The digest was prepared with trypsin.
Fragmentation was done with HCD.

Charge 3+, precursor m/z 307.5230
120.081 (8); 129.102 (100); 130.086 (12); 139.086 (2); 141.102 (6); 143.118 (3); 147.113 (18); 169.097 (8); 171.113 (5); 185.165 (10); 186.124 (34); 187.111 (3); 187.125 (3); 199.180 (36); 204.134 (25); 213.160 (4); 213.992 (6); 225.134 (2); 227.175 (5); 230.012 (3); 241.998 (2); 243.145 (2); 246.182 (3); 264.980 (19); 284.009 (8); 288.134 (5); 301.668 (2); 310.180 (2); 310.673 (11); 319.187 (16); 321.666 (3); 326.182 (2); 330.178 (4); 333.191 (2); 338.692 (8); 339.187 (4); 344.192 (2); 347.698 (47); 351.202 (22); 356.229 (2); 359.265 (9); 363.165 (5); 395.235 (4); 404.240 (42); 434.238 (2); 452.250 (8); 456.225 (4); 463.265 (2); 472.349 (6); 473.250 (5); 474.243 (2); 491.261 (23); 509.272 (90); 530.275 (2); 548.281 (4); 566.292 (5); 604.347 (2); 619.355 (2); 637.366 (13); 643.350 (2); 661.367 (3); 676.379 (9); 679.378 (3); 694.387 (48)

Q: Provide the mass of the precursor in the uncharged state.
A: M = (m/z − 1.00728) × 3 = 919.547 Da.

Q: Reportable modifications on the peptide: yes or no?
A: Negative.

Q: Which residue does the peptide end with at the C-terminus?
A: Lysine, i.e. K.

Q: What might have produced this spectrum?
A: LLGKGTFGK
Confidence: almost certain
Also possible: none close

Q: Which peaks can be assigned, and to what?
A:
F immonium	120.08
y1-H2O	129.10
y1-NH3	130.09
internal LG-CO	143.12
y1	147.11
internal LG	171.11
y2-H2O	186.12
y2-NH3	187.11
y2-H2O 13C	187.13
a2	199.18
y2	204.13
b2	227.18
internal GKG	243.15
y6-H2O++	310.18
y6-NH3++	310.67
y6++	319.19
y3-H2O	333.19
y7-H2O++	338.69
y7-NH3++	339.19
internal GKGT	344.19
y7++	347.70
y3	351.20
internal LGKG	356.23
internal GTFG	363.17
y8-H2O++	395.24
y8++	404.24
y4-H2O	434.24
y4	452.25
y5-H2O	491.26
y5	509.27
y6-H2O	619.36
y6	637.37
y7-H2O	676.38
y7	694.39

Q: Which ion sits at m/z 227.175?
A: Peak m/z 227.175 -> b2: the first 2 residues (LL), charge 1+.